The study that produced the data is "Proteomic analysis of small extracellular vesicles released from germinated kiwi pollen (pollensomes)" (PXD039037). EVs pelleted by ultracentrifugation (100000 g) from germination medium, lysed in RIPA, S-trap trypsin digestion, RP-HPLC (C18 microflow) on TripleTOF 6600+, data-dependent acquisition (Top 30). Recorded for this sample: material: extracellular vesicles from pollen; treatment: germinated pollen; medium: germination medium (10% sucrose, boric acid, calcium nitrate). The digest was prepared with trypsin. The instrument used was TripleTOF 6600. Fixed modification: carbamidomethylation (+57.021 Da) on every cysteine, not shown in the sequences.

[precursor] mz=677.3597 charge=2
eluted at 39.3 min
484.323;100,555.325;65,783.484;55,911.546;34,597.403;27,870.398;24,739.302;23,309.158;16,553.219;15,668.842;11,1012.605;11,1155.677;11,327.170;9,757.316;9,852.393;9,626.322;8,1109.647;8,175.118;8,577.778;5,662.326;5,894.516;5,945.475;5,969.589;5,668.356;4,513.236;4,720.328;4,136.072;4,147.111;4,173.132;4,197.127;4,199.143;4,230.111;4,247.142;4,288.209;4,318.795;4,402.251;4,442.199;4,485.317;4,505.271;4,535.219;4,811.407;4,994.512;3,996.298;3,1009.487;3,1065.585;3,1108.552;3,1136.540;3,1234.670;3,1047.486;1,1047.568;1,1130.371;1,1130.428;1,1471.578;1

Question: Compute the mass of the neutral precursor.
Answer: 1352.705 Da = 2 × (m/z − 1.00728).

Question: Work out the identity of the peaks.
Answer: y(4)+ = 484.323, y(9)++ = 555.325, y(6)+ = 783.484, y(7)+ = 911.546, y(5)+ = 597.403, b(7)+ = 870.398, b(6)-H2O+ = 739.302, b(5)-H2O+ = 553.219, prec-NH3++ = 668.842, y(8)+ = 1012.605, b(6)+ = 757.316, b(7)-H2O+ = 852.393, y(9)+ = 1109.647, y(1)+ = 175.118, y(7)-NH3+ = 894.516, prec-H2O++ = 668.356, int. PV = 197.127, int. TQ = 230.111

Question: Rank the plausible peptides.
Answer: EDPTQWIPVLR 0.99

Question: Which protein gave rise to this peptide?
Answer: 26S proteasome non-ATPase regulatory subunit 12 A like (CEY00_Acc08096, A0A2R6RDR1), residues 247 to 257 (shared; other genes: 1).